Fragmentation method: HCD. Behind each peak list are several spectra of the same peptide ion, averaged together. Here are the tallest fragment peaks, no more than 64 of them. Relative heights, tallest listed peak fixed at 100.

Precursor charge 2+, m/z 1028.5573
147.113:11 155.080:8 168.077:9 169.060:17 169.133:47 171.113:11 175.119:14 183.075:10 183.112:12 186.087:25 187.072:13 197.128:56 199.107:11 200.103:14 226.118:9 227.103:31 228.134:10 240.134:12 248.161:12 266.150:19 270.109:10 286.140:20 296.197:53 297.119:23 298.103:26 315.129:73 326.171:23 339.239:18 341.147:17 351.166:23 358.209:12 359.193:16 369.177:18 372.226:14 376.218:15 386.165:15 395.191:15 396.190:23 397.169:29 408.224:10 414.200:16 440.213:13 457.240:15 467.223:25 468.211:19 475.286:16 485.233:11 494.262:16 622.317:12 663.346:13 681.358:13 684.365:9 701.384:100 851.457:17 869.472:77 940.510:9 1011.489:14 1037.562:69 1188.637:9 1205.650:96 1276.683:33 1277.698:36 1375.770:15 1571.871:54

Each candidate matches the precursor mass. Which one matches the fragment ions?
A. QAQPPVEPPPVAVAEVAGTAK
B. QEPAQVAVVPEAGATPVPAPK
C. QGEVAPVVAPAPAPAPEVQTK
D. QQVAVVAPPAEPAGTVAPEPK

Best fit: C
Matching the b and y ions to the spectrum gives 3 for A, 4 for B, 18 for C and 2 for D.

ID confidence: 99%
Annotation: 147.113: y1, 168.077: b2-18, 169.060: b2-17, 169.133: PV-28 internal, 171.113: VA internal, 186.087: b2, 187.072: GE internal, 197.128: PV internal, 199.107: PE-28 internal, 227.103: PE internal, 228.134: VQ internal, 240.134: APA internal, 248.161: y2, 266.150: PAP internal, 286.140: GEV internal, 296.197: PVV internal, 297.119: b3-18, 298.103: b3-17, 315.129: b3, 326.171: PEV internal, 358.209: y3-18, 359.193: y3-17, 376.218: y3, 395.191: PAPE internal, 396.190: b4-18, 397.169: b4-17, 414.200: b4, 457.240: a5, 467.223: b5-18, 468.211: b5-17, 475.286: y4, 485.233: b5, 494.262: PAPEV internal, 622.317: PAPEVQ internal, 663.346: b7-18, 681.358: b7, 684.365: y6-17, 701.384: y6, 851.457: b9, 869.472: y8, 940.510: y9, 1037.562: y10, 1188.637: y12-17, 1205.650: y12, 1276.683: y13, 1277.698: y13 13C, 1375.770: y14, 1571.871: y16